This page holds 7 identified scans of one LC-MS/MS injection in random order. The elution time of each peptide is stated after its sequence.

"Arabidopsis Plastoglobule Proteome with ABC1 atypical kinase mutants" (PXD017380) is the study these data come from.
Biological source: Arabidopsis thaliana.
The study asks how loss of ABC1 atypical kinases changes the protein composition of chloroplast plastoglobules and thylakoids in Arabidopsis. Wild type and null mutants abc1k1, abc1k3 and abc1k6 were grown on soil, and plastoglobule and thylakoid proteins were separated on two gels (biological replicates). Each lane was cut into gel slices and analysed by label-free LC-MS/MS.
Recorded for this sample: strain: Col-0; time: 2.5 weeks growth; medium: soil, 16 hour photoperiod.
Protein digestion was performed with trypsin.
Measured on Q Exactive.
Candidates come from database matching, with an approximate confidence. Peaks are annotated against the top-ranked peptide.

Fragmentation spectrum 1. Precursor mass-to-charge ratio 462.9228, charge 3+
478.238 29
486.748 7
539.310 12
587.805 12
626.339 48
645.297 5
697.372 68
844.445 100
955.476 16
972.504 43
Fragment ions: 539.310 is y4, 626.339 is y5 +S, 697.372 is y6 +A, 844.445 is y7 +F, 972.504 is y8 +Q, 486.748 is y8^2+, 587.805 is y10^2+ +TT, 955.476 is y8-NH3, 478.238 is y8-NH3^2+
Interpretation: VITTQFASNIHR - 0.99
RT: 28.1 min

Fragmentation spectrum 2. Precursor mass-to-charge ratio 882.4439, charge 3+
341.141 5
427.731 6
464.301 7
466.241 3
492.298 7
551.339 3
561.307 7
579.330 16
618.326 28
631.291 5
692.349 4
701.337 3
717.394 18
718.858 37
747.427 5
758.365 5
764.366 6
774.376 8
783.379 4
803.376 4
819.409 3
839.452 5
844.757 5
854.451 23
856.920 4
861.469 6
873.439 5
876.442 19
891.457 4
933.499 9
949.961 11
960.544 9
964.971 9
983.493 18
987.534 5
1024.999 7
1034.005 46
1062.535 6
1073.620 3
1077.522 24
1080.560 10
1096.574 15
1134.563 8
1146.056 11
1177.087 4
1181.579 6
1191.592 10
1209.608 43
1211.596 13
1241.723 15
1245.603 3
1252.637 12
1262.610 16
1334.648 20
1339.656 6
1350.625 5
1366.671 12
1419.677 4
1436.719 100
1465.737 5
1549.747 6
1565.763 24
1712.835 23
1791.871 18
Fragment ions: 561.307 is y5, 618.326 is y6 +G, 717.394 is y7 +V, 854.451 is y8 +H, 427.731 is y8^2+, 983.493 is y9 +E, 1096.574 is y10 +L, 1211.596 is y11 +D, 1339.656 is y12 +Q, 1436.719 is y13 +P, 718.858 is y13^2+, 1565.763 is y14 +E, 783.379 is y14^2+, 1712.835 is y15 +F, 856.920 is y15^2+, 949.961 is y16^2+ +W, 1034.005 is y18^2+ +PA, 1077.522 is y19^2+ +S, 1146.056 is y20^2+ +H, 1181.579 is y21^2+ +A, 844.757 is y23^3+ +GI, 492.298 is b5, 579.330 is b6 +S, 747.427 is b8 +PA, 933.499 is b9 +W, 1080.560 is b10 +F, 1209.608 is b11 +E, 1549.747 is b14 +PQD, 1791.871 is b16 +LE, 964.971 is b17^2+ +H, 1419.677 is y13-NH3, 774.376 is y14-H2O^2+, 1024.999 is y18-H2O^2+, 1062.535 is b10-H2O, 1191.592 is b11-H2O, 464.301 is a5, 876.442 is prec-H2O^3+, 631.291 is int PAWFE
Interpretation: IGIAHSPAWFEPQDLEHVGGSIER - 0.99
Looks chimeric with: AGYDDPAIVTGIGTIDGK [z=2] - 861.469 is y9, 960.544 is y10, 1073.620 is y11, 1241.723 is y13
RT: 37.2 min

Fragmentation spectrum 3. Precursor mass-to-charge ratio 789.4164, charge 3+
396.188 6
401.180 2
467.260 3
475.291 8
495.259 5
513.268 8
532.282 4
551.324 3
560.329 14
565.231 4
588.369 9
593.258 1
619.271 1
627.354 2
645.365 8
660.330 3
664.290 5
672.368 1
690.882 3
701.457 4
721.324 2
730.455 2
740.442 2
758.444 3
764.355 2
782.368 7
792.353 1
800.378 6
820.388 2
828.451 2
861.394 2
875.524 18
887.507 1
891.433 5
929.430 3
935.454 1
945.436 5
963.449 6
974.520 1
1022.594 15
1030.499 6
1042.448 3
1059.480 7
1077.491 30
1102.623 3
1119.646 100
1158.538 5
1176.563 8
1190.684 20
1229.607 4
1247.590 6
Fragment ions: 475.291 is y4, 588.369 is y5 +L, 701.457 is y6 +I, 875.524 is y8 +SS, 1022.594 is y9 +F, 1119.646 is y10 +P, 560.329 is y10^2+, 1190.684 is y11 +A, 513.268 is b6, 800.378 is b9 +ADT, 963.449 is b10 +Y, 1077.491 is b11 +N, 1176.563 is b12 +V, 1247.590 is b13 +A, 1102.623 is y10-NH3, 551.324 is y10-H2O^2+, 396.188 is b5-H2O, 495.259 is b6-H2O, 782.368 is b9-H2O, 945.436 is b10-H2O, 1059.480 is b11-H2O, 1158.538 is b12-H2O, 1229.607 is b13-H2O, 935.454 is a10, 532.282 is int PFSSI, 645.365 is int PFSSIL
Interpretation: EGVAGVADTYNVAPFSSILLQSK - 0.99
RT: 43.3 min

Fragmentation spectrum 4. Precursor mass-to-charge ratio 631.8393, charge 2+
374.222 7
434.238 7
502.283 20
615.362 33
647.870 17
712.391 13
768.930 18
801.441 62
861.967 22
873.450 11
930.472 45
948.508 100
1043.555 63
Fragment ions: 374.222 is y3 +QAR, 502.283 is y4 +Q, 615.362 is y5 +L, 801.441 is y6 +W, 948.508 is y7 +F
Interpretation: GSGIFWLQQAR - 0.99
RT: 38.3 min

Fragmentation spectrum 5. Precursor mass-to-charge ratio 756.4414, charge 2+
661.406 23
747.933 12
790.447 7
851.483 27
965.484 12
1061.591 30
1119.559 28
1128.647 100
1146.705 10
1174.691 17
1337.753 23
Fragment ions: 661.406 is y5, 790.447 is y6 +E, 1128.647 is y9 +PQI, 851.483 is b7, 1061.591 is b9 +PI, 1174.691 is b10 +I, 1337.753 is b11 +Y, 1146.705 is a10, 747.933 is prec-NH3^2+
Interpretation: VQRPQIEPIIYR - 0.99
RT: 30.2 min

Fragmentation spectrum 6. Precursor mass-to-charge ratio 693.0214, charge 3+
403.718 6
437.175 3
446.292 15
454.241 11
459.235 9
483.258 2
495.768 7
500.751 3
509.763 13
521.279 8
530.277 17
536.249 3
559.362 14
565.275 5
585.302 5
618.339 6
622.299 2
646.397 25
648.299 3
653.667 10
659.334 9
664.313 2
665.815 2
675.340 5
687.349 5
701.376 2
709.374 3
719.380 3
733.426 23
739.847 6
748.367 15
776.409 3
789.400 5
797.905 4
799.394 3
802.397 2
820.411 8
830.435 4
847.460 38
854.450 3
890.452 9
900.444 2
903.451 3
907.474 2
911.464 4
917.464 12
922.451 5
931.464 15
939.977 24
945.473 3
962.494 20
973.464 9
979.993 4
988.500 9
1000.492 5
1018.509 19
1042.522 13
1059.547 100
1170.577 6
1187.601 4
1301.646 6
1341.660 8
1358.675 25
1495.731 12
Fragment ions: 559.362 is y5, 646.397 is y6 +S, 733.426 is y7 +S, 847.460 is y8 +N, 962.494 is y9 +D, 1059.547 is y10 +P, 530.277 is y10^2+, 1187.601 is y11 +Q, 1301.646 is y12 +N, 1358.675 is y13 +G, 1495.731 is y14 +H, 748.367 is y14^2+, 797.905 is y15^2+ +V, 854.450 is y16^2+ +L, 911.464 is y17^2+ +N, 939.977 is y18^2+ +G, 988.500 is y19^2+ +P, 483.258 is b5, 719.380 is b7 +VH, 776.409 is b8 +G, 890.452 is b9 +N, 1018.509 is b10 +Q, 509.763 is b10^2+, 830.435 is y8-NH3, 945.473 is y9-NH3, 1042.522 is y10-NH3, 521.279 is y10-H2O^2+, 1170.577 is y11-NH3, 585.302 is y11-H2O^2+, 1341.660 is y13-NH3, 739.847 is y14-NH3^2+, 789.400 is y15-NH3^2+, 931.464 is y18-NH3^2+, 979.993 is y19-NH3^2+, 701.376 is b7-H2O, 1000.492 is b10-H2O, 500.751 is b10-H2O^2+, 664.313 is b13-NH3^2+, 687.349 is prec-NH3^3+, 618.339 is int PGNLVH
Interpretation: TPGNLVHGNQPDNSSLTIGR - 0.99
RT: 28.4 min

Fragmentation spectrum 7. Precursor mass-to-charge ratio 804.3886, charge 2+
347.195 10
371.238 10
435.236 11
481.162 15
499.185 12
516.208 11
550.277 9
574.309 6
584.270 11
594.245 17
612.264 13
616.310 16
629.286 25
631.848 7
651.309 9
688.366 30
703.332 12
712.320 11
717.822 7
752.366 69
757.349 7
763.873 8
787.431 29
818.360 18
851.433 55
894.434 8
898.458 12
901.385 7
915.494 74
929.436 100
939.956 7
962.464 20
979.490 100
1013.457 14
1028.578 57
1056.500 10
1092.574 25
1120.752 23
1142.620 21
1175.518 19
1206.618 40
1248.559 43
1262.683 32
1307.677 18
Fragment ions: 435.236 is y3 +LM[Oxidation]R, 651.309 is y5 +TD, 752.366 is y6 +T, 851.433 is y7 +V, 979.490 is y8 +Q, 1092.574 is y9 +I, 1206.618 is y10 +N, 1307.677 is y11 +T, 516.208 is b5, 629.286 is b6 +I, 757.349 is b7 +Q, 688.366 is y6-CH4SO, 787.431 is y7-CH4SO, 915.494 is y8-CH4SO, 962.464 is y8-NH3, 1028.578 is y9-CH4SO, 1142.620 is y10-CH4SO, 499.185 is b5-NH3, 612.264 is b6-NH3
Interpretation: NGETNIQVTTDLM[Oxidation]R - 0.99
RT: 30.1 min